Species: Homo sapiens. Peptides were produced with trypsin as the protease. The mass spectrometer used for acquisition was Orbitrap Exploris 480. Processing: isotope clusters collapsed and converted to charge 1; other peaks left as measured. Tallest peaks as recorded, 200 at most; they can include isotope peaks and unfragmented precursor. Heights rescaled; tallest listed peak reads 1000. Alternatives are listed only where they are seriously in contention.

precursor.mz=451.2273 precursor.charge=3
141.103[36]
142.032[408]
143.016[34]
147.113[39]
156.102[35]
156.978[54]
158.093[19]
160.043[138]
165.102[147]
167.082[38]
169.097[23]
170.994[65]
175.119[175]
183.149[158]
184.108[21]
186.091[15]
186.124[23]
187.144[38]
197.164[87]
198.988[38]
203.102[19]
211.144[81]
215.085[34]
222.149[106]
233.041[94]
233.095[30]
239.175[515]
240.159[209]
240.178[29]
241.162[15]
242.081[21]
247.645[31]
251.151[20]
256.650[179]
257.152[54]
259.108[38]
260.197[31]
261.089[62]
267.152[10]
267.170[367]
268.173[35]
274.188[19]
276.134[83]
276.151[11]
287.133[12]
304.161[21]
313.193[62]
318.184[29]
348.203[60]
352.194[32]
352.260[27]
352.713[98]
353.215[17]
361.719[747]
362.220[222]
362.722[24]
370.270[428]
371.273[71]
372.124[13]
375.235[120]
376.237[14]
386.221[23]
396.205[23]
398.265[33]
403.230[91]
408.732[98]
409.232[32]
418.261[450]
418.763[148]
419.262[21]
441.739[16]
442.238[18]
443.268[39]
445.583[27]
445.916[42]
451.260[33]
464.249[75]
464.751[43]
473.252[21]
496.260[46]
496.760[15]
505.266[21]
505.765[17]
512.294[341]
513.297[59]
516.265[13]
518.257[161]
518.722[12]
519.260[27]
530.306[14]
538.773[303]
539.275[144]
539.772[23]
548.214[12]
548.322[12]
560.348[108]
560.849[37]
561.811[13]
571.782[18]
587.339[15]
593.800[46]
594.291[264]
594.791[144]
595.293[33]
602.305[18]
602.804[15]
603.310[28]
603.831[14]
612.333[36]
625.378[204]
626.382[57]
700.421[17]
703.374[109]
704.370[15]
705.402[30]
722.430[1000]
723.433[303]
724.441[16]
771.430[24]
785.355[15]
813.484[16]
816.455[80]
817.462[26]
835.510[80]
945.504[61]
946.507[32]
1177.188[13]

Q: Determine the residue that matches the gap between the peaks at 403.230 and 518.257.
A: The interval measures 115.027 and matches aspartate (D), residue mass 115.027.

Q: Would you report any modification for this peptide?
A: Yes - carbamidomethylation on K6.

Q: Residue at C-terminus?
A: Arginine, written R.

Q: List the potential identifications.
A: FQMELK[Carbamidomethyl]DVER, high

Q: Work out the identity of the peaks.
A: 538.773 = y8^2+; 594.291 = y9-NH3^2+; 175.119 = y1; 518.257 = y4; 539.275 = y8^2+ M+1; 594.791 = y9-NH3^2+ M+1; 703.374 = y5; 408.732 = y6^2+; 403.230 = y3; 276.134 = b2; 816.455 = y6; 464.249 = y7-H2O^2+; 945.504 = y7; 593.800 = y9-H2O^2+; 464.751 = y7-H2O^2+ M+1; 259.108 = b2-NH3; 595.293 = y9-NH3^2+ M+2; 946.507 = y7 M+1; 352.194 = y5^2+; 409.232 = y6^2+ M+1; 519.260 = y4 M+1; 817.462 = y6 M+1; 539.772 = y8^2+ M+2; 304.161 = y2; 473.252 = y7^2+; 158.093 = y1-NH3; 287.133 = y2-NH3

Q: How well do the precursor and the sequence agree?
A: The error is -0.1 ppm, given a calculated m/z of 451.2273.

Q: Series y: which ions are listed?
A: y1, y2, y3, y4, y5, y6, y7 and y8.